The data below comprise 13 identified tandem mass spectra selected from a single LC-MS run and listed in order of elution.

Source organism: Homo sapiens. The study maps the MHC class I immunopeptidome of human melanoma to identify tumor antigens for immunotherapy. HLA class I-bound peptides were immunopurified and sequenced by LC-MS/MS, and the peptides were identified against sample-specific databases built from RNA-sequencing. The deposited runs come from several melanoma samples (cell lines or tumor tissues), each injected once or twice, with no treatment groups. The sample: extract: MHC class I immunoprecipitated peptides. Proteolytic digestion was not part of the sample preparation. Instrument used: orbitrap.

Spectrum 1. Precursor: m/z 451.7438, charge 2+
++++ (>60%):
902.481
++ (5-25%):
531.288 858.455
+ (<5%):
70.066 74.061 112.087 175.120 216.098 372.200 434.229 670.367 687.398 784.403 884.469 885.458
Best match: TNRPGTTR
How sure: firm, 99%
Modifications: none
Chemical formula: C35H63N15O13
Explained intensity: 87%
Assigned peaks: 175.120 is y1, 434.229 is y4, 531.288 is y5, 687.398 is y6, 216.098 is b2, 372.200 is b3, 670.367 is y6-17, 784.403 is y7-17, 74.061 is a1, 902.481 is precursor, 70.066 is imm P, 112.087 is imm R-17

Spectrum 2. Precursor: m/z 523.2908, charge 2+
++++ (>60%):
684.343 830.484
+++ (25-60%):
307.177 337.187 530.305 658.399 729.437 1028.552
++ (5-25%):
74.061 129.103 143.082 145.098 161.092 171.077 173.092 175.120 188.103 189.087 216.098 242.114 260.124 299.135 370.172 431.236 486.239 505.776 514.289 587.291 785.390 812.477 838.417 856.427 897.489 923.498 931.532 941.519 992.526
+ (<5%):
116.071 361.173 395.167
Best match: NTTAKVQQR
How sure: firm, 99%
Modifications: none
Chemical formula: C42H76N16O15
Explained intensity: 48%
Assigned peaks: 175.120 is y1, 431.236 is y3, 530.305 is y4, 658.399 is y5, 729.437 is y6, 830.484 is y7, 931.532 is y8, 216.098 is b2, 812.477 is y7-18, 299.135 is b3-18, 370.172 is b4-18, 188.103 is a2, 514.289 is precursor-18^2, 145.098 is internal-TA-28, 173.092 is internal-TA, 74.061 is imm T
Likely also present: STATPTSSHR, charge 2, m/z 522.76; its peaks: 189.087 is b2, 260.124 is b3, 361.173 is b4, 486.239 is y4, 587.291 is y5, 684.343 is y6, 785.390 is y7, 856.427 is y8

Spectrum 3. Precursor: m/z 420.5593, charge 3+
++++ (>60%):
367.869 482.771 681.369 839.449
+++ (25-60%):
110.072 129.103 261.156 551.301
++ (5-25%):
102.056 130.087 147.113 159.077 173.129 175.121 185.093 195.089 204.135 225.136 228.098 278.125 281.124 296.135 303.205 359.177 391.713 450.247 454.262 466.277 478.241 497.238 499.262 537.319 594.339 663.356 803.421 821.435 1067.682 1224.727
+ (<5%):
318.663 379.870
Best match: SAHGPTSRPPPR
How sure: good, 90%
Modifications: none
Chemical formula: C53H86N20O16
Explained intensity: 41%
Assigned peaks: 175.121 is y1, 466.277 is y4, 454.262 is y8^2, 482.771 is y9^2, 551.301 is y10^2, 367.869 is y10^3, 159.077 is b2, 296.135 is b3, 278.125 is b3-18, 110.072 is imm H

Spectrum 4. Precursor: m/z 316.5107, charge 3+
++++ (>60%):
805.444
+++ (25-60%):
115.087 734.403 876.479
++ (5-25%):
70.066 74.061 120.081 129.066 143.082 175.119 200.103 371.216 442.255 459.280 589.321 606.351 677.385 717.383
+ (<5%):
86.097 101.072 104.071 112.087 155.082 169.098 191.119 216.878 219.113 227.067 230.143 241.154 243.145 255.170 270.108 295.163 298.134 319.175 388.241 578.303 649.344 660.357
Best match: AAAGAFAGRR
How sure: firm, 99%
Modifications: none
Chemical formula: C40H66N16O11
Explained intensity: 89%
Assigned peaks: 175.119 is y1, 388.241 is y3, 459.280 is y4, 230.143 is y4^2, 606.351 is y5, 677.385 is y6, 734.403 is y7, 805.444 is y8, 876.479 is y9, 143.082 is b2, 371.216 is y3-17, 442.255 is y4-17, 589.321 is y5-17, 295.163 is y5-17^2, 660.357 is y6-17, 717.383 is y7-17, 115.087 is a2, 101.072 is internal-AG-28, 129.066 is internal-AG, 191.119 is internal-AF-28, 200.103 is internal-AAG, 219.113 is internal-AF, 112.087 is imm R-17, 120.081 is imm F

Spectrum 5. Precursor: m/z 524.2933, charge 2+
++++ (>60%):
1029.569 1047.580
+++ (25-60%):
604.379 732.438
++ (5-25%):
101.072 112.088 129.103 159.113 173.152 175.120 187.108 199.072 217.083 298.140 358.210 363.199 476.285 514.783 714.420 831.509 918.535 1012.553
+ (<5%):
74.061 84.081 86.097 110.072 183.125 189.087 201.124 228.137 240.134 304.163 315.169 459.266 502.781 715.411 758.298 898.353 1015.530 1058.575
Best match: ESVQLKTSR
How sure: good, 95%
Modifications: none
Chemical formula: C43H78N14O16
Explained intensity: 60%
Assigned peaks: 175.120 is y1, 363.199 is y3, 604.379 is y5, 732.438 is y6, 831.509 is y7, 918.535 is y8, 217.083 is b2, 714.420 is y6-18, 715.411 is y6-17, 358.210 is y6-17^2, 199.072 is b2-18, 298.140 is b3-18, 189.087 is a2, 1047.580 is precursor, 315.169 is internal-SVQ, 74.061 is imm T, 84.081 is imm K-17, 86.097 is imm L/I, 101.072 is imm Q, 112.088 is imm R-17

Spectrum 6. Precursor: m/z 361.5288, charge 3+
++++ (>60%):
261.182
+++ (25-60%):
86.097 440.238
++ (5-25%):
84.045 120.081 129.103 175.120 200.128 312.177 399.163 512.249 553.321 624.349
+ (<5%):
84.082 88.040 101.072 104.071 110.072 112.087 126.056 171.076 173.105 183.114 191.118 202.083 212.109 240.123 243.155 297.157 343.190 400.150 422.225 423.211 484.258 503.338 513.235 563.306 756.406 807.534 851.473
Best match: QSSNLIQHR
How sure: firm, 99%
Modifications: none
Chemical formula: C44H75N17O15
Explained intensity: 44%
Assigned peaks: 175.120 is y1, 312.177 is y2, 440.238 is y3, 553.321 is y4, 422.225 is y3-18, 423.211 is y3-17, 212.109 is y3-17^2, 399.163 is b4-18, 400.150 is b4-17, 512.249 is b5-18, 513.235 is b5-17, 101.072 is a1, 84.045 is imm Q-17, 86.097 is imm L/I, 110.072 is imm H, 112.087 is imm R-17

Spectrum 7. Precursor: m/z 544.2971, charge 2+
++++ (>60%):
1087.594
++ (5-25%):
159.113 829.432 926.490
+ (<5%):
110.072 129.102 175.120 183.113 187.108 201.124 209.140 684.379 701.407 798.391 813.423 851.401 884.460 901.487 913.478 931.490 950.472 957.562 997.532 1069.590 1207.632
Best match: SVAEEQIRR
How sure: good, 90%
Modifications: none
Chemical formula: C44H78N16O16
Explained intensity: 69%
Assigned peaks: 175.120 is y1, 701.407 is y5, 901.487 is y7, 187.108 is b2, 913.478 is b8, 684.379 is y5-17, 813.423 is y6-17, 884.460 is y7-17, 159.113 is a2, 1087.594 is precursor

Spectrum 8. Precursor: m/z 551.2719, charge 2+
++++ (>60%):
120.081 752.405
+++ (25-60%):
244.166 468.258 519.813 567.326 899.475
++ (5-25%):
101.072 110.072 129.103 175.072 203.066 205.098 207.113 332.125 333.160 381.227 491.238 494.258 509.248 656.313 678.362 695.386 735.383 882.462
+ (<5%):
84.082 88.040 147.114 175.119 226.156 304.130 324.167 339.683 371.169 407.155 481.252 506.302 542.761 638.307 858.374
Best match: DSFGQVSHPK
How sure: firm, 99%
Modifications: none
Chemical formula: C48H72N14O16
Explained intensity: 81%
Assigned peaks: 147.114 is y1, 244.166 is y2, 381.227 is y3, 468.258 is y4, 567.326 is y5, 695.386 is y6, 752.405 is y7, 899.475 is y8, 203.066 is b2, 407.155 is b4, 858.374 is b8, 129.103 is y1-18, 226.156 is y2-18, 678.362 is y6-17, 339.683 is y6-17^2, 735.383 is y7-17, 332.125 is b3-18, 88.040 is a1, 175.072 is a2, 542.761 is precursor-17^2, 205.098 is internal-FG, 324.167 is internal-VSH, 84.082 is imm K-17, 101.072 is imm Q, 110.072 is imm H, 120.081 is imm F

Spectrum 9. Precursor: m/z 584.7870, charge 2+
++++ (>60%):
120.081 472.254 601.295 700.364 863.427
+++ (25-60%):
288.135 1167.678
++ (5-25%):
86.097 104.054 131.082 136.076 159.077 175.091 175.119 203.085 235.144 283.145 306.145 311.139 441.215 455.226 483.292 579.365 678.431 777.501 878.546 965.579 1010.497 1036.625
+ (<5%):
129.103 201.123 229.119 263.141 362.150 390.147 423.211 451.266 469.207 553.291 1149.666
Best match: GTFYVEPAER
How sure: firm, 99%
Modifications: none
Chemical formula: C53H77N13O17
Explained intensity: 79%
Assigned peaks: 175.119 is y1, 472.254 is y4, 601.295 is y5, 700.364 is y6, 863.427 is y7, 1010.497 is y8, 159.077 is b2, 306.145 is b3, 469.207 is b4, 455.226 is y4-17, 423.211 is y7-18^2, 288.135 is b3-18, 131.082 is a2, 441.215 is a4, 201.123 is internal-VE-28, 229.119 is internal-VE, 235.144 is internal-YV-28, 263.141 is internal-YV, 283.145 is internal-FY-28, 311.139 is internal-FY, 120.081 is imm F, 136.076 is imm Y

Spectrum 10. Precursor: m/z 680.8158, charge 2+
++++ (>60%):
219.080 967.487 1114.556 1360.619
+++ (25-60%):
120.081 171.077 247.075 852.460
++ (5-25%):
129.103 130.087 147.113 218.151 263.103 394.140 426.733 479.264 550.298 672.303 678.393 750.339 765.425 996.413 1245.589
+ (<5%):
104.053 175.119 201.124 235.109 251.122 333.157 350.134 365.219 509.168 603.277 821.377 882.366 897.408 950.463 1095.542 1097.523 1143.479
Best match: DMFDSSKANFAK
How sure: firm, 99%
Modifications: none
Chemical formula: C59H89N15O20S
Explained intensity: 92%
Assigned peaks: 147.113 is y1, 218.151 is y2, 365.219 is y3, 479.264 is y4, 550.298 is y5, 678.393 is y6, 765.425 is y7, 852.460 is y8, 426.733 is y8^2, 967.487 is y9, 1114.556 is y10, 1245.589 is y11, 247.075 is b2, 394.140 is b3, 509.168 is b4, 882.366 is b8, 996.413 is b9, 1143.479 is b10, 129.103 is y1-18, 130.087 is y1-17, 201.124 is y2-17, 950.463 is y9-17, 1097.523 is y10-17, 219.080 is a2, 672.303 is precursor-17^2, 1360.619 is precursor, 235.109 is internal-FD-28, 263.103 is internal-FD, 333.157 is internal-ANF, 350.134 is internal-FDS, 104.053 is imm M, 120.081 is imm F

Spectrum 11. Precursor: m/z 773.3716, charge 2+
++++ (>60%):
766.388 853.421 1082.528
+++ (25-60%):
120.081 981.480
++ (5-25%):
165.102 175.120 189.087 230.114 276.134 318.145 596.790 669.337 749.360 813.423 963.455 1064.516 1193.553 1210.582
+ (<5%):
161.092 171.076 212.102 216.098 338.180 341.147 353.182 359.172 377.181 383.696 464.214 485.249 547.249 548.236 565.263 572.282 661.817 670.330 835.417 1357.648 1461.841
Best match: STFQTQSPPSFYR
How sure: firm, 99%
Modifications: none
Chemical formula: C70H100N18O22
Explained intensity: 93%
Assigned peaks: 175.120 is y1, 338.180 is y2, 485.249 is y3, 572.282 is y4, 669.337 is y5, 766.388 is y6, 383.696 is y6^2, 853.421 is y7, 981.480 is y8, 1082.528 is y9, 1210.582 is y10, 1357.648 is y11, 189.087 is b2, 464.214 is b4, 565.263 is b5, 749.360 is y6-17, 835.417 is y7-18, 1064.516 is y9-18, 1193.553 is y10-17, 596.790 is y10-18^2, 670.330 is y11-18^2, 171.076 is b2-18, 318.145 is b3-18, 547.249 is b5-18, 548.236 is b5-17, 161.092 is a2, 212.102 is internal-QT-18, 216.098 is internal-QS, 230.114 is internal-QT, 276.134 is internal-FQ, 359.172 is internal-TFQ-18, 377.181 is internal-TFQ, 120.081 is imm F

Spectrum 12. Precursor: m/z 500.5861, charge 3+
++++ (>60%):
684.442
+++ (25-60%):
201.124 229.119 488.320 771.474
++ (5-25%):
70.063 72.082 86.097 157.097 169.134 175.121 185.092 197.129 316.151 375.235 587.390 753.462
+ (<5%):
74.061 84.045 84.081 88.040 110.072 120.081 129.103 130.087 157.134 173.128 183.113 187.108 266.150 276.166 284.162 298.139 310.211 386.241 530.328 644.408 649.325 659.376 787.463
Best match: TTMDTYKELIER
How sure: good, 90%
Modifications: none
Chemical formula: C64H106N16O23S
Explained intensity: 11%
Assigned peaks: 175.121 is y1, 530.328 is y4, 659.376 is y5, 787.463 is y6, 649.325 is y10^2, 185.092 is b2-18, 74.061 is a1, 84.045 is imm E-18, 84.081 is imm K-17, 86.097 is imm L/I, 88.040 is imm D

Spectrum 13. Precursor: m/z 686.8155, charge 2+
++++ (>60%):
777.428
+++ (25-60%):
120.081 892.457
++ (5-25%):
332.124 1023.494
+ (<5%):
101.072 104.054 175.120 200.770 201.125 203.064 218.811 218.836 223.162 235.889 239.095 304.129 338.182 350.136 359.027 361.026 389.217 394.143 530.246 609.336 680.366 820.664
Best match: DSFMDPASALYR
How sure: firm, 99%
Modifications: none
Chemical formula: C60H89N15O20S
Explained intensity: 88%
Assigned peaks: 175.120 is y1, 338.182 is y2, 609.336 is y5, 680.366 is y6, 777.428 is y7, 389.217 is y7^2, 892.457 is y8, 1023.494 is y9, 203.064 is b2, 350.136 is b3, 332.124 is b3-18, 394.143 is internal-FMD, 104.054 is imm M, 120.081 is imm F